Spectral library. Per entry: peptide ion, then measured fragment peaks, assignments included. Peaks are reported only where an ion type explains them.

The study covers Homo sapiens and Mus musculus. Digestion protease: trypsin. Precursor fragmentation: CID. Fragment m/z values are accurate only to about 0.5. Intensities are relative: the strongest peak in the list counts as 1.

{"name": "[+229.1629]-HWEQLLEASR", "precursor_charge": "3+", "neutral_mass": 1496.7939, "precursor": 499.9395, "mass": [262.29,277.27,288.24,333.20,341.66,367.21,405.82,462.23,463.16,494.23,518.82,553.30,566.34,575.42,583.40,618.84,682.34,683.29,688.40,689.46,810.36,811.33,816.52,923.49], "I": [0.02,0.04,0.03,0.12,0.17,0.08,0.84,1.00,0.08,0.19,0.09,0.04,0.02,0.44,0.10,0.02,0.11,0.02,0.16,0.02,0.05,0.01,0.08,0.03], "assignment": ["y2","b2^2","y5^2","y3","b3^2","b1","b4^2","y4","y4 isotope","p-H2O^3","b6^2","b2","y9^2","y5","b7^2","b8^2","b3","b3 isotope","y6","y6 isotope","b4","b4 isotope","y7","b5"]}
Estimated confidence: very strong, 99%

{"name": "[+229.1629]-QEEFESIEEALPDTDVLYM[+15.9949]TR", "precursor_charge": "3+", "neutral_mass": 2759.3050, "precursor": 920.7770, "mass": [259.13,330.13,423.24,537.95,586.18,587.27,611.54,613.96,670.56,675.95,699.34,711.55,768.04,798.44,892.32,893.26,961.56,962.52,979.63,1074.53,1088.29,1092.47,1093.58,1169.82,1226.61,1243.38,1293.68,1339.58,1421.83,1422.91,1534.81,1535.92], "I": [0.03,0.04,0.06,0.19,0.10,0.02,0.23,0.24,0.05,0.52,0.09,1.00,0.35,0.03,0.06,0.03,0.03,0.02,0.03,0.03,0.04,0.15,0.07,0.07,0.75,0.02,0.02,0.04,0.06,0.03,0.20,0.13], "assignment": ["y2-NH3","a1","y3","b7-H2O^2","y4","y4 isotope","b8^2","y10^2","y11^2","b9^2","y5","b10^2","b11^2","y6","b5","b5 isotope","b6-H2O","b6-H2O isotope","b6","b7-H2O","b17^2","b7","b7 isotope","b18^2","y10","b19^2","b20^2","y11","b10","b10 isotope","b11","b11 isotope"]}
Estimated confidence: very strong, 99%

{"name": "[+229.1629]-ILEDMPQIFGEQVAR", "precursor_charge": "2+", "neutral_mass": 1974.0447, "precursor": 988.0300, "mass": [315.23,343.20,456.42,473.18,585.48,659.45,700.38,789.38,806.30,831.34,1056.57,1144.61,1145.65,1169.67,1170.57,1275.55,1316.69,1372.56,1390.70,1519.64,1632.86], "I": [0.05,0.13,0.06,0.08,0.21,0.11,1.00,0.08,0.05,0.32,0.07,0.70,0.07,0.10,0.07,0.65,0.07,0.12,0.18,0.13,0.32], "assignment": ["a1","b1","b2","y4","b3","y6","b4","y7-NH3","y7","b5","b7","y10","y10 isotope","b8","b8 isotope","y11","b9","y12-H2O","y12","y13","y14"]}
Estimated confidence: very strong, 99%

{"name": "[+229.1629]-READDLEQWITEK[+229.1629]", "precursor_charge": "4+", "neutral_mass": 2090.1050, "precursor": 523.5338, "mass": [159.00,303.71,360.24,376.27,377.15,453.23,505.23,506.36,593.96,606.34,607.37,687.12,743.58,794.00], "I": [0.04,0.23,0.10,0.32,0.05,0.03,0.17,0.05,0.42,0.68,0.18,1.00,0.46,0.04], "assignment": ["W immonium","y3^2","y4^2","y1","y1 isotope","y5^2","y2","y2 isotope","b8^2","y3","y3 isotope","b9^2","b10^2","b11^2"]}
Estimated confidence: very strong, 99%

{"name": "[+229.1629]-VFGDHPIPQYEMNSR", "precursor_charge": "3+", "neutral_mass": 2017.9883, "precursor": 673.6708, "mass": [393.42,442.01,489.41,498.55,512.87,617.60,636.27,648.27,649.27,757.12,767.38,785.62,799.26,800.30,995.55,996.66,1024.47,1025.50], "I": [0.38,0.19,0.13,1.00,0.52,0.09,0.02,0.14,0.07,0.02,0.04,0.48,0.07,0.02,0.10,0.03,0.84,0.44], "assignment": ["b5^2","b6^2","b7-H2O^2","b7^2","y8^2","y10^2","y5","b4","b4 isotope","b11^2","b5-H2O","b5","y6","y6 isotope","b7","b7 isotope","y8","y8 isotope"]}
Estimated confidence: very strong, 99%